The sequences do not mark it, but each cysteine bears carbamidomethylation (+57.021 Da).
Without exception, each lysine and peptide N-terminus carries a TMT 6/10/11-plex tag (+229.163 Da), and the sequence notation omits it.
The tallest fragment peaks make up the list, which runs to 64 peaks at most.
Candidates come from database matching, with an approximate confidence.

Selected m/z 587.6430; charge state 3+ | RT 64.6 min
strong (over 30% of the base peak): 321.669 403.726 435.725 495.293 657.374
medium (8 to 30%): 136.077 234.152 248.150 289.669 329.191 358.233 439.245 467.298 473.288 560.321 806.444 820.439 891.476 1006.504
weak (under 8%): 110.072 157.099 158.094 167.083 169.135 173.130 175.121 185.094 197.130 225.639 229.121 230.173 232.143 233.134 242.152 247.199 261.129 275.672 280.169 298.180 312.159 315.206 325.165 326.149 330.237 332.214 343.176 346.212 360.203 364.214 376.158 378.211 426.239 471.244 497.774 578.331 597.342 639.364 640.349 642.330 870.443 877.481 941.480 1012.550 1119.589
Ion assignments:
175.121: y1 +R
232.143: y2 +G
360.203: y3 +Q
473.288: y4 +L
560.321: y5 +S
657.374: y6 +P
329.191: y6++
820.439: y7 +Y
891.476: y8 +A
1006.504: y9 +D
1119.589: y10 +L
358.233: b1 +Q
495.293: b2 +H
248.150: b2++
642.330: b3 +M(ox)
321.669: b3++
378.211: b4++ +L
870.443: b5 +D
435.725: b5++
941.480: b6 +A
471.244: b6++
158.094: y1-NH3
343.176: y3-NH3
639.364: y6-H2O
640.349: y6-NH3
578.331: b3-CH4SO
806.444: b5-CH4SO
877.481: b6-CH4SO
330.237: a1
467.298: a2
157.099: int PS-CO
167.083: int PS-H2O
185.094: int PS
229.121: int LD
233.134: int M(ox)L-CO
242.152: int LQ
261.129: int M(ox)L
280.169: int PSL-H2O
298.180: int PSL
376.158: int M(ox)LD
426.239: int PSLQ
110.072: imm H
136.077: imm Y
230.173: tag ion
Best candidate: QHM(ox)LDAYPSLQGR
ID confidence: confident
Error: +11.0 ppm; Protein: Pyridoxamine 5'-phosphate oxidase-related FMN-binding (Dhaf_2119, B8FS17); Protein positions: 87-99; Measured neutral mass: 1759.907 Da

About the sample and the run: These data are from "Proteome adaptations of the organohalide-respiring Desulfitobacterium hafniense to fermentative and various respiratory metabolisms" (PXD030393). Sample origin: Desulfitobacterium hafniense DCB-2. Recorded for this sample: strain: DCB-2; material: cells; extract: OFF-Gel peptide fraction; fraction: 09. Peptides were produced with trypsin as the protease. The instrument in this experiment was Orbitrap Fusion Lumos; ions were fragmented by HCD.